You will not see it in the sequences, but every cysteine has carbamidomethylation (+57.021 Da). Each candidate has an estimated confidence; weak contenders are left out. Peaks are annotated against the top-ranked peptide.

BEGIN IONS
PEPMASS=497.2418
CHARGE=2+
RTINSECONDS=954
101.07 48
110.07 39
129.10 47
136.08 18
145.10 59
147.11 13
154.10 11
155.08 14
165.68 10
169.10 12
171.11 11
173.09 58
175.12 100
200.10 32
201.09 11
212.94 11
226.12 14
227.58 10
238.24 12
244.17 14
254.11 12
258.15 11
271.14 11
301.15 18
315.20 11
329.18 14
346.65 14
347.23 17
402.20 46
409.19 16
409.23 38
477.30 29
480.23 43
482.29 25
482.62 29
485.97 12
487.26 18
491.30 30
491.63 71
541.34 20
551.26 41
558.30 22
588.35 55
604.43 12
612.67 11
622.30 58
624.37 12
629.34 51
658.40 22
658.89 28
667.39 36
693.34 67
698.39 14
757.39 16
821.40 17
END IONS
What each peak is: 175.12: y1 +R, 409.19: y3 +M(ox)S, 480.23: y4 +A, 551.26: y5 +A, 622.30: y6 +A, 693.34: y7 +A, 821.40: y8 +Q, 173.09: b2 +TA, 301.15: b3 +Q, 487.26: y5-CH4SO, 558.30: y6-CH4SO, 629.34: y7-CH4SO, 757.39: y8-CH4SO, 402.20: y8-H2O(2+), 155.08: b2-H2O, 145.10: a2, 271.14: int(AQA), 101.07: immonium Q
Rank 1: TAQAAAAM(ox)SR, 99%
Calculated mass: 992.4709 Da; Precursor error: -1.9 ppm; Explained intensity: 47%; Bonds covered: 7 of 9; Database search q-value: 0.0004; Protein: Galactokinase (Galk1, Q9R0N0); Organism: Mus musculus

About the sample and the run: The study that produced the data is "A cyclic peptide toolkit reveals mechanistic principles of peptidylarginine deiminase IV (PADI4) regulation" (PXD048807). Material from Mus musculus was analysed. Sample details: strain: E14 mouse embryonic stem cells; material: cell lysate; genotype: stable expression of human PADI4; extract: cyclic peptide pull-down. The protein sample was treated with trypsin for digestion. Spectra were acquired by HCD fragmentation; the instrument was Q Exactive.